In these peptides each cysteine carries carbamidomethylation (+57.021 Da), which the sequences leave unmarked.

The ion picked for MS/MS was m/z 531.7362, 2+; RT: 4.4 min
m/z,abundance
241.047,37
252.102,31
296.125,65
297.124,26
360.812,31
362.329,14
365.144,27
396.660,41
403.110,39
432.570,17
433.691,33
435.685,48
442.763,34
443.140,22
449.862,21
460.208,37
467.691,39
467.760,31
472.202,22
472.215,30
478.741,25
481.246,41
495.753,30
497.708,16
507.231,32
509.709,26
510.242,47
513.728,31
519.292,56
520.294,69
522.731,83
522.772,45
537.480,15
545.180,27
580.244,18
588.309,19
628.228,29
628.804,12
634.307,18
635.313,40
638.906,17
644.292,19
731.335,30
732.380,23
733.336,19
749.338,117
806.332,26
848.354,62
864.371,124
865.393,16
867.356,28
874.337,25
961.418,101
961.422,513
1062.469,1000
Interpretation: TPDDDTRDK 0.99
Mods: none | Formula: C41H67N13O20 | Calculated mass: 1061.4625 Da | Error: -4.4 ppm | Observed mass: 1061.458 Da
Peak identities:
| m/z | ion |
|---|---|
| 296.125 | b3-H2O+ |
| 443.140 | int(PDDD) |
| 472.215 | y8-H2O++ |
| 519.292 | y4+ |
| 522.731 | precursor-H2O++ |
| 634.307 | y5+ |
| 731.335 | y6-H2O+ |
| 749.338 | y6+ |
| 864.371 | y7+ |
| 961.422 | y8+ |
| 1062.469 | precursor+ |

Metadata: The biological source of the sample is Caulobacter vibrioides NA1000. Sample conditions: strain: NA1000; medium: PYE. Cleaved with trypsin. The measurements were made on timsTOF Pro.